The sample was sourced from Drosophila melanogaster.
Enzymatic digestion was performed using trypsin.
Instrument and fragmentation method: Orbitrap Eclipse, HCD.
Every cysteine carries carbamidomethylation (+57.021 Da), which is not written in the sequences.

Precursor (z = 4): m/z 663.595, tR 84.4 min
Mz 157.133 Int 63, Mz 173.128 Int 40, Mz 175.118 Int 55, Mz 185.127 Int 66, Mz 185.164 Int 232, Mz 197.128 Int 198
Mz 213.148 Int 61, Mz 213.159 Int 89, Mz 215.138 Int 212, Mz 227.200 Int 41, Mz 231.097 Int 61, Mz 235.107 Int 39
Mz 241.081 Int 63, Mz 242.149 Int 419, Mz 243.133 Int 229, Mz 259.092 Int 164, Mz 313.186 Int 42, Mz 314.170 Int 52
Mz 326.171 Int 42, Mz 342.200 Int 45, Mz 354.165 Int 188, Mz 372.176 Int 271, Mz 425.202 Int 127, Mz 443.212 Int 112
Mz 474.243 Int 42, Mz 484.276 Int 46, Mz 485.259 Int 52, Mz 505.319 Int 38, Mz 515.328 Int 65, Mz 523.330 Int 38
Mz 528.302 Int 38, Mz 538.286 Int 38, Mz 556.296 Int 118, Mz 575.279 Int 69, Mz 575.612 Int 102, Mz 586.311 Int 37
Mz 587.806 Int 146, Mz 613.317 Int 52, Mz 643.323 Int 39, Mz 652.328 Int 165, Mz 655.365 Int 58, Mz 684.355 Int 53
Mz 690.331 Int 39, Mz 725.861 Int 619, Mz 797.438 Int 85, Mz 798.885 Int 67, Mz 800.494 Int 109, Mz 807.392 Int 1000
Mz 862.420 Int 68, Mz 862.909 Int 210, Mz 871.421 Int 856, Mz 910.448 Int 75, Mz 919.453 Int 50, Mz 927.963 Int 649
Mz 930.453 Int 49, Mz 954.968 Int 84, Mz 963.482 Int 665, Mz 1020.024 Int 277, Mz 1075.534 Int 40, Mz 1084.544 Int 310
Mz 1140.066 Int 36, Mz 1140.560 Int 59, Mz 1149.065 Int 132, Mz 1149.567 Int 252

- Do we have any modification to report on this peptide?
  Nope.

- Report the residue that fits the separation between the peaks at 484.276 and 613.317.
  Subtraction gives 129.041, which matches the residue mass of glutamate (E) (129.043).

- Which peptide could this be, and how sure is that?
  AAVIEELALQYFENLTRSGHFSR
Confidence in the match: firm, 99%
Close rivals: none in contention

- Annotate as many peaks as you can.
  157.133: internal-LA-CO
175.118: y1
185.127: internal-LA
185.164: internal-VI-CO
197.128: internal-LT-H2O
213.159: internal-VI
215.138: internal-LT
231.097: internal-EE-CO
235.107: internal-FS
241.081: internal-EE-H2O
242.149: b3
243.133: internal-IE
259.092: internal-EE
313.186: internal-ALQ
314.170: internal-ELA
342.200: internal-VIE
354.165: internal-IEE-H2O
372.176: internal-IEE
443.212: internal-EELA
474.243: y8^2
484.276: b5
485.259: internal-IEEL
587.806: y10^2
613.317: b6
643.323: y11-H2O^2
652.328: y11^2
690.331: y6
725.861: y12^2
797.438: b8
798.885: y13-NH3^2
807.392: y13^2
862.420: y14-H2O^2
862.909: y14-NH3^2
871.421: y14^2
919.453: y15-NH3^2
927.963: y15^2
930.453: y8-NH3
954.968: y16-NH3^2
963.482: y16^2
1020.024: y17^2
1075.534: y18-H2O^2
1084.544: y18^2
1140.066: y19-H2O^2
1140.560: y19-NH3^2
1149.065: y19^2
1149.567: y19^2+i

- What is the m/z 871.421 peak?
  The identity of the m/z 871.421 peak is y14^2: the last 14 residues (QYFENLTRSGHFSR), charge 2+.

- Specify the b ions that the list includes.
  b3, b5, b6 and b8.

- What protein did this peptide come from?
  N(Alpha)-acetyltransferase 15/16, isoform A (Naa15-16, Q9VWI2), residues 339 to 361.

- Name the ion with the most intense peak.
  The signal at m/z 807.392 corresponds to y13^2, namely the last 13 residues (YFENLTRSGHFSR), charge 2+.